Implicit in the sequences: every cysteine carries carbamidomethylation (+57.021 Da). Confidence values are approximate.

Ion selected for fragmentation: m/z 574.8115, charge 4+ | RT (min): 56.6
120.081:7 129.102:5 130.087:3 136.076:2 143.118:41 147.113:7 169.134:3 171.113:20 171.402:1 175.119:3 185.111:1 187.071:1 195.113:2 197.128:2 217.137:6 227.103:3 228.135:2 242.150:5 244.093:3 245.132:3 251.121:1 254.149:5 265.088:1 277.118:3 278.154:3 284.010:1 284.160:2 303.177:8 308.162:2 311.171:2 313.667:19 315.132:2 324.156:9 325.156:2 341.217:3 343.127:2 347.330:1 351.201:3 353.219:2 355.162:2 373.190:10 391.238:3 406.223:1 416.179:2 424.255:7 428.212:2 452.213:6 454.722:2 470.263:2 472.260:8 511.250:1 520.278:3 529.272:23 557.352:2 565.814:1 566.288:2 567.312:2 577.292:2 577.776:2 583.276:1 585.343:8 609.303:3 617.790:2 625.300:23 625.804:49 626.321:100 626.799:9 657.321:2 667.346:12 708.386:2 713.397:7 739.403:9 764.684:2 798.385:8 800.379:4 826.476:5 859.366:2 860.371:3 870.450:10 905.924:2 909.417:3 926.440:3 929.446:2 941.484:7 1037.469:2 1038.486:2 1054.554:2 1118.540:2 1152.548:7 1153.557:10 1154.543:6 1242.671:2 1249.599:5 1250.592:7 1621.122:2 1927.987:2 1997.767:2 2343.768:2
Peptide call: IMQVLQLTADQIAMLPPEQR selected as M+1 (90%)
Modified residues: none; Observed mass: 2295.217 Da (M+1 peak)
Peak labels: {"y1": 175.12, "a2": 217.14, "b2": 245.13, "y2": 303.18, "y5++": 313.67, "int(ADQ)": 315.13, "int(PPE)": 324.16, "int(QVL)": 341.22, "int(PEQ)": 355.16, "b3": 373.19, "int(TADQ)": 416.18, "int(ADQI)": 428.21, "int(PPEQ)": 452.21, "b4": 472.26, "y4": 529.27, "b5": 585.34, "y5-NH3": 609.30, "y5": 626.32, "b6": 713.40, "y6": 739.40, "b7": 826.48, "y7": 870.45, "y8": 941.48}

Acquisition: The sample under study is from Homo sapiens. These are HCD spectra.